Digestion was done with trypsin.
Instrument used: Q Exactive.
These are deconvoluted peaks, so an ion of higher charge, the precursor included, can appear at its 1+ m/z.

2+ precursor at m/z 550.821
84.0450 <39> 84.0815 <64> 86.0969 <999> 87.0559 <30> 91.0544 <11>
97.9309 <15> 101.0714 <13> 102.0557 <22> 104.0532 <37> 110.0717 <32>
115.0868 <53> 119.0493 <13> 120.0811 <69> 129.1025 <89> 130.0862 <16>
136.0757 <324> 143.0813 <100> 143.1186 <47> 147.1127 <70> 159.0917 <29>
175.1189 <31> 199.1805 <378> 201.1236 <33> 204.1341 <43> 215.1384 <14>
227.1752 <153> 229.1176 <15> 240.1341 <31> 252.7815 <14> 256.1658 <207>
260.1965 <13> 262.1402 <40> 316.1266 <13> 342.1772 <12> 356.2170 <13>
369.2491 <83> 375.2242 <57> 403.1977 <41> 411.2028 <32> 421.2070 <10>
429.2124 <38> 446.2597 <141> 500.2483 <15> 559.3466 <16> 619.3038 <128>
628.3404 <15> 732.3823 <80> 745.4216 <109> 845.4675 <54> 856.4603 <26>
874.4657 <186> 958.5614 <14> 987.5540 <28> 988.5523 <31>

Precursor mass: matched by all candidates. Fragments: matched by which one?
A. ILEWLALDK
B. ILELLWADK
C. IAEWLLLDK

The answer is A, ILEWLALDK.

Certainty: 0.99
Labelled peaks: 84.0450 [imm E-H2O], 84.0815 [imm K-NH3], 86.0969 [imm L/I], 102.0557 [imm E], 129.1025 [y1-H2O+], 130.0862 [y1-NH3+], 147.1127 [y1+], 159.0917 [imm W], 199.1805 [a2+], 201.1236 [int LD-CO], 227.1752 [b2+], 229.1176 [int LD], 262.1402 [y2+], 316.1266 [int EW], 356.2170 [b3+], 375.2242 [y3+], 411.2028 [int LEW-H2O], 429.2124 [int LEW], 446.2597 [y4+], 500.2483 [int EWLA], 559.3466 [y5+], 745.4216 [y6+], 856.4603 [y7-H2O+], 874.4657 [y7+], 987.5540 [y8+], 988.5523 [y8+ iso1]